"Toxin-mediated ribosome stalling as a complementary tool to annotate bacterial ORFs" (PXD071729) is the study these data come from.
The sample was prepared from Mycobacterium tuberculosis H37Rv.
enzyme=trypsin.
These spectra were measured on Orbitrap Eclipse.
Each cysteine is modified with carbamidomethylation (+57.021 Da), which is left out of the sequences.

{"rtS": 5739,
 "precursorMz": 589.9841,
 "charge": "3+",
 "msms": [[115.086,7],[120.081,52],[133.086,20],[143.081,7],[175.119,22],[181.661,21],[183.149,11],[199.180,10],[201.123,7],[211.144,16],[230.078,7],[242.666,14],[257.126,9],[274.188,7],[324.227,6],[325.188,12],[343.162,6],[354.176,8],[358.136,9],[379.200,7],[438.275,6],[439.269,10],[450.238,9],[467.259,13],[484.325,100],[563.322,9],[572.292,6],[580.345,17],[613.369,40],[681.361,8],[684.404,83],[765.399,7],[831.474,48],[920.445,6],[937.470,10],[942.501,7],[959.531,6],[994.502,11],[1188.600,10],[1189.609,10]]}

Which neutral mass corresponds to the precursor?
Evaluating 3 × (m/z − 1.00728) gives 1766.930 Da.

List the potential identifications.
AANPLINDQFAEPLVR
Probability: 99%

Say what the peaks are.
* 484.325 = y4
* 684.404 = y6
* 120.081 = immonium F
* 831.474 = y7
* 613.369 = y5
* 175.119 = y1
* 580.345 = b6
* 211.144 = int PL
* 242.666 = y4++
* 467.259 = b5
* 325.188 = int NPL
* 183.149 = int PL-CO
* 937.470 = b9
* 439.269 = a5
* 1189.609 = y10 iso1
* 1188.600 = y10
* 257.126 = b3
* 450.238 = b5-NH3
* 358.136 = int NDQ
* 563.322 = b6-NH3
* 681.361 = int PLINDQ
* 354.176 = b4
* 942.501 = y8-NH3
* 274.188 = y2
* 230.078 = int ND
* 115.086 = a2
* 143.081 = b2
* 920.445 = b9-NH3
* 959.531 = y8
* 343.162 = int IND
* 324.227 = int PLI

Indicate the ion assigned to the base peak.
You are looking at y4 at m/z 484.325, which corresponds to the last 4 residues (PLVR), charge 1+.